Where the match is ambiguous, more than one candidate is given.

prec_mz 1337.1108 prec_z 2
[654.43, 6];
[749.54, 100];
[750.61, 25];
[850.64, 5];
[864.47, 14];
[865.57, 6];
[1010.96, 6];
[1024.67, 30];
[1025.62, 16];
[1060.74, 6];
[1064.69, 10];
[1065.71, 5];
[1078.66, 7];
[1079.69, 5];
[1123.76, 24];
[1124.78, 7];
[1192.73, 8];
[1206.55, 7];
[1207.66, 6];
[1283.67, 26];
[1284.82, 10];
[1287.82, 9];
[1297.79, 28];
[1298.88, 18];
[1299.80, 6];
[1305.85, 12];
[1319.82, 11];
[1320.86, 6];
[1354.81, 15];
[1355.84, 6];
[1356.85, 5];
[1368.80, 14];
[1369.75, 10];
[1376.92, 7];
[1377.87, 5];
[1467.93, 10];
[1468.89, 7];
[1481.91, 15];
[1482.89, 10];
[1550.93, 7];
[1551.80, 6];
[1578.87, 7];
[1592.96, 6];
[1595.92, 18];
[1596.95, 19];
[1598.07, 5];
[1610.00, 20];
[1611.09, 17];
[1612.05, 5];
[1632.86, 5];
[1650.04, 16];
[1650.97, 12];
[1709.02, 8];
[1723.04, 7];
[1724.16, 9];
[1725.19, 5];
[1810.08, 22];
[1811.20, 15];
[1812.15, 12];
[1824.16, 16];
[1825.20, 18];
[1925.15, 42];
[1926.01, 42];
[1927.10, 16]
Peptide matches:
1) SC(cam)YQDPVTLQLAC(pam)VC(cam)DPGYIGSR (0.90)
Molecular formula: C113H177N31O38S3; Monoisotopic mass: 2672.2033 Da; Mass error: +1.4 ppm; Bonds covered: 11 of 22; From protein: Laminin subunit beta-1 (LAMB1, P07942); Taxon: Homo sapiens; Observed mass: 2672.207 Da
Peaks accounted for: 654.43 b5, 749.54 y7, 750.61 y7 13C, 850.64 b7, 1010.96 y18^2, 1024.67 y9, 1025.62 y9 13C, 1064.69 b9, 1065.71 b9 13C, 1123.76 y10, 1124.78 y10 13C, 1192.73 b10, 1287.82 b11-18, 1297.79 y11, 1298.88 y11 13C, 1305.85 b11, 1368.80 y12, 1369.75 y12 13C, 1376.92 b12, 1377.87 b12 13C, 1481.91 y13, 1482.89 y13 13C, 1550.93 b13, 1551.80 b13 13C, 1592.96 y14-17, 1610.00 y14, 1611.09 y14 13C, 1632.86 b14-17, 1650.04 b14, 1650.97 b14 13C, 1723.04 y15, 1724.16 y15 13C, 1810.08 b15, 1811.20 b15 13C, 1824.16 y16, 1825.20 y16 13C, 1925.15 b16, 1926.01 b16 13C

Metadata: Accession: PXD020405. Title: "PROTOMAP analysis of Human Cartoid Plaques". Origin (species): Homo sapiens. Peptides were produced with trypsin as the protease. Fragmentation = CID. The fragment scans are low resolution (about ±0.5 m/z).